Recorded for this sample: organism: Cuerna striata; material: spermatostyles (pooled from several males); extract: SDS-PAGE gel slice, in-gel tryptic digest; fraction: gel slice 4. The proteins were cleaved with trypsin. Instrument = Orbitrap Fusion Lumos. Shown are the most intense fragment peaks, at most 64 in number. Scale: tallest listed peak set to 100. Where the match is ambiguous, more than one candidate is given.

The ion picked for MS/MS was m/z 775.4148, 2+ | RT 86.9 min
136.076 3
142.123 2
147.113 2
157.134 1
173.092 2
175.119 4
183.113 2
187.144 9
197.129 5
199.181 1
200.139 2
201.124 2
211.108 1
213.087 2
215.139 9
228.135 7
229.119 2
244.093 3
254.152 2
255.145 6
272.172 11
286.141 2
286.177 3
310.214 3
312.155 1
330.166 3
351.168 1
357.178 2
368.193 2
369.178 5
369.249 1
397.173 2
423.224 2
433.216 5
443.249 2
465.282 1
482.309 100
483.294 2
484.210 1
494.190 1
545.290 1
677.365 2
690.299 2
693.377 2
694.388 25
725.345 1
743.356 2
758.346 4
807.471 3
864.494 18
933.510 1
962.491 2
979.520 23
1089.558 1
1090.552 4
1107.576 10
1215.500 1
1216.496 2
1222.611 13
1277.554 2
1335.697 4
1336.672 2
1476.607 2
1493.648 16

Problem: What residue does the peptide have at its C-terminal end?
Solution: Arginine, i.e. R.

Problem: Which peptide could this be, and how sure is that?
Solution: LTLDQN[+0.9840]GIPDPIPR (near certain, 99%)

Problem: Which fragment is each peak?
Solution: 175.119 (y1) | 187.144 (a2) | 197.129 (b2-H2O) | 201.124 (LD-CO internal) | 213.087 (PD internal) | 215.139 (b2) | 229.119 (LD internal) | 244.093 (DQ internal) | 255.145 (y2-NH3) | 272.172 (y2) | 286.141 (N[+0.9840]GI internal) | 310.214 (b3-H2O) | 312.155 (TLD-H2O internal) | 330.166 (TLD internal) | 357.178 (LDQ internal) | 423.224 (IPDP internal) | 443.249 (b4) | 465.282 (y4-NH3) | 482.309 (y4) | 545.290 (y10-H2O^2) | 677.365 (y6-NH3) | 694.388 (y6) | 725.345 (b7-H2O) | 743.356 (b7) | 807.471 (y7) | 864.494 (y8) | 962.491 (y9-NH3) | 979.520 (y9) | 1089.558 (y10-H2O) | 1090.552 (y10-NH3) | 1107.576 (y10) | 1222.611 (y11) | 1335.697 (y12)

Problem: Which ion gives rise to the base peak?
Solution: Peak m/z 482.309 -> y4: the last 4 residues (PIPR), charge 1+.

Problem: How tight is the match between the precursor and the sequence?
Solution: The theoretical m/z is 775.4147, which gives an error of +0.2 ppm.

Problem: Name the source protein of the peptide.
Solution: Cytochrome b5 domain-containing protein 1 (g.11296, A0A1B6FRZ1, Cuerna arida), residues 203 to 216.